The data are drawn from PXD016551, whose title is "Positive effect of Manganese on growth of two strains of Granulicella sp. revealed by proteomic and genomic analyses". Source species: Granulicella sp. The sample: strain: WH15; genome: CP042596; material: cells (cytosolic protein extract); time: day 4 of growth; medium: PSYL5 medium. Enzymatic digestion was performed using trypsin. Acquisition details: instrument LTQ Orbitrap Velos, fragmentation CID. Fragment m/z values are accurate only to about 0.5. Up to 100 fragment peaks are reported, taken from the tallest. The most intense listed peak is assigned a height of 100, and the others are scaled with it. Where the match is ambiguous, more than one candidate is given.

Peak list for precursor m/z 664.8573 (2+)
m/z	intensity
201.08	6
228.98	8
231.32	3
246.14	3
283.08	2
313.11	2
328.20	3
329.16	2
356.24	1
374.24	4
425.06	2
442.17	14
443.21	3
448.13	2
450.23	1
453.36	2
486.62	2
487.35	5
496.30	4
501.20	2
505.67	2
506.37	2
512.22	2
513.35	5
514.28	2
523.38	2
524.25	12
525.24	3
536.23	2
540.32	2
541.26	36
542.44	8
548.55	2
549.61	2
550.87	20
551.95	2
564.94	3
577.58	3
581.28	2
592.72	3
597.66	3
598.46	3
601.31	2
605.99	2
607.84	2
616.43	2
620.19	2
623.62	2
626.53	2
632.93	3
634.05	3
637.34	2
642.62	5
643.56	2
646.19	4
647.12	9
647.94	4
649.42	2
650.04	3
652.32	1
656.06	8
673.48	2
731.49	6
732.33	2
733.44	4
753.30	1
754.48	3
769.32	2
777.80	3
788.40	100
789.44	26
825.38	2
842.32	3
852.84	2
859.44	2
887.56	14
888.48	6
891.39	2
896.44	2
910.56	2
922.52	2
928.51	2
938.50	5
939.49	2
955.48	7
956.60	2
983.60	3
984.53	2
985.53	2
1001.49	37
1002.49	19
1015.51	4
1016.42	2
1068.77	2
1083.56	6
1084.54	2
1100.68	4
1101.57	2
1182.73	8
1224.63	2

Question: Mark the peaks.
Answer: y2 246.14, y3 374.24, y4 487.35, y5 616.43, y6 731.49, y7 788.40, y8 887.56, y9 1001.49, y10 1100.68, y10++ 550.87, b2 228.98, b3 328.20, b4 442.17, b5 541.26, b8 842.32, b9 955.48, b11 1182.73, y9-H2O 983.60, b5-NH3 524.25, b9-NH3 938.50, a2 201.08, a5 513.35, p-H2O++ 656.06, b4 iso1 443.21, b5-NH3 iso1 525.24, b5 iso1 542.44, y6 iso1 732.33, y7 iso1 789.44, y8 iso1 888.48, b9-NH3 iso1 939.49, b9 iso1 956.60, y9 iso1 1002.49, y10 iso1 1101.57

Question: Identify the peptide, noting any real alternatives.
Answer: DLVNVGDEIQVK
Certainty: 0.99